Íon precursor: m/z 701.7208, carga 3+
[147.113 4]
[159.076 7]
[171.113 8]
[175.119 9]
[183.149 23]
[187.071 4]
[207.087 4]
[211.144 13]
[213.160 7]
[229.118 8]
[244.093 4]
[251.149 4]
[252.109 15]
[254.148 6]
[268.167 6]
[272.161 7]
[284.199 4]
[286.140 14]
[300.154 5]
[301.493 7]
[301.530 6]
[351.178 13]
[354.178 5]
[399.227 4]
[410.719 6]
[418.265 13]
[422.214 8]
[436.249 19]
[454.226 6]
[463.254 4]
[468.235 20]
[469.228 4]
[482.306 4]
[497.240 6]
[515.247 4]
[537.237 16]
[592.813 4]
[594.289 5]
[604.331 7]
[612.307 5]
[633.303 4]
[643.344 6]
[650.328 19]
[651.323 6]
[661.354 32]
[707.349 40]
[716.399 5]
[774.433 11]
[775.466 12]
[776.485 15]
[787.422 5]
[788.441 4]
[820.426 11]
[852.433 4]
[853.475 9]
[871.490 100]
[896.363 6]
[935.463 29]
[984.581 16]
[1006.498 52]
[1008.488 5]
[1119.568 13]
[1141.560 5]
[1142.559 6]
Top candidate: (cam)-GHVADLGLDAIIPIGGEGTLK
Conf.: tentative
Other contenders: GH(cam)VADLGLDAIIPIGGEGTLK [doubtful]
Annotated peaks, assuming the first: 147.113 -> y1 | 418.265 -> y4 | 604.331 -> y6 | 661.354 -> y7 | 774.433 -> y8 | 871.490 -> y9 | 436.249 -> y9^2 | 984.581 -> y10 | 252.109 -> b2 | 351.178 -> b3 | 422.214 -> b4 | 537.237 -> b5 | 650.328 -> b6 | 707.349 -> b7 | 354.178 -> b7^2 | 820.426 -> b8 | 410.719 -> b8^2 | 935.463 -> b9 | 468.235 -> b9^2 | 1006.498 -> b10 | 1119.568 -> b11 | 643.344 -> y7-H2O | 853.475 -> y9-H2O | 159.076 -> int. GT | 171.113 -> int. VA | 183.149 -> int. IP-CO | 187.071 -> int. AD | 211.144 -> int. IP | 229.118 -> int. DL | 244.093 -> int. GGE | 254.148 -> int. GTL-H2O | 268.167 -> int. PIG | 272.161 -> int. GTL | 284.199 -> int. LGL | 286.140 -> int. VAD | 300.154 -> int. ADL | 399.227 -> int. VADL

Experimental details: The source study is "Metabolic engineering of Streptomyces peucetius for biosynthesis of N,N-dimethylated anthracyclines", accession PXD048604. Source species: Streptomyces peucetius subsp. caesius. Peptides were generated by digestion with trypsin. Instrument: Q Exactive HF (fragmentation by HCD).